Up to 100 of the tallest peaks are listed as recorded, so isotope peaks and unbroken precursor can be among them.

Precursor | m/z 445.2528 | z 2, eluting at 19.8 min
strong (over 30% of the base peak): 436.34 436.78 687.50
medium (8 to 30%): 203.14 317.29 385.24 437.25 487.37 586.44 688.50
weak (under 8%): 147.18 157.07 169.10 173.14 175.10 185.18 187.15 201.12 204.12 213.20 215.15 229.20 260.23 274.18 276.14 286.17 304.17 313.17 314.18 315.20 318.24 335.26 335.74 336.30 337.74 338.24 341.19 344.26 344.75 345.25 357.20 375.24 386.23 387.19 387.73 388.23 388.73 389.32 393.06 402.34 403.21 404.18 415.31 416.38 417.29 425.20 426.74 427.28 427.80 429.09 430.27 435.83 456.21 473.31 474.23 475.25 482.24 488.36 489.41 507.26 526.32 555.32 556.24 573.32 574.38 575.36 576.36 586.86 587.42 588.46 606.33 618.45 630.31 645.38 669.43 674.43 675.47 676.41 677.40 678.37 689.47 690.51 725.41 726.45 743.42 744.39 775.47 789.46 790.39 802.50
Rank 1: SDTVAVGLK, 99%
Error: -0.7 ppm
Share of listed intensity explained: 61%
Bond coverage: 6 of 8
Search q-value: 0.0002
From protein: Extracellular solute-binding protein, family 5 (Blon_2012, B7GUD3)
Organism: Bifidobacterium longum
Precursor neutral mass: 888.491 Da
Residues whose order the peaks leave open: S1-D2, G7-L8
Peak labels: a2 = 175.10; b2 = 203.14; b3 = 304.17; y3 = 317.29; y7++ = 344.26; b4-H2O = 385.24; b4-H2O 13C = 386.23; b4 = 403.21; b4 13C = 404.18; y4 = 416.38; y4 13C = 417.29; precursor-H2O++ = 436.34; b5 = 474.23; b5 13C = 475.25; y5 = 487.37; y5 13C = 488.36; b6-H2O = 555.32; b6-H2O 13C = 556.24; b6 = 573.32; b6 13C = 574.38; y6 = 586.44; y7 = 687.50; y7 13C = 688.50; b8-H2O = 725.41; b8-H2O 13C = 726.45; b8 = 743.42; b8 13C = 744.39

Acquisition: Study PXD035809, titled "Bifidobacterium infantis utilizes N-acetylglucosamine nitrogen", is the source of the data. Species in the dataset: Bifidobacterium longum subsp. infantis and Bifidobacterium longum subsp. infantis ATCC 15697 = JCM 1222 = DSM 20088. The sample: strain: ATCC 15697 (UMA 272); material: cells; medium: modified MRS with L-cysteine 0.03% only; time: mid-exponential phase. Digestion was done with trypsin. Run on Orbitrap Fusion. Low-resolution MS/MS; allow 0.5 m/z on fragment masses.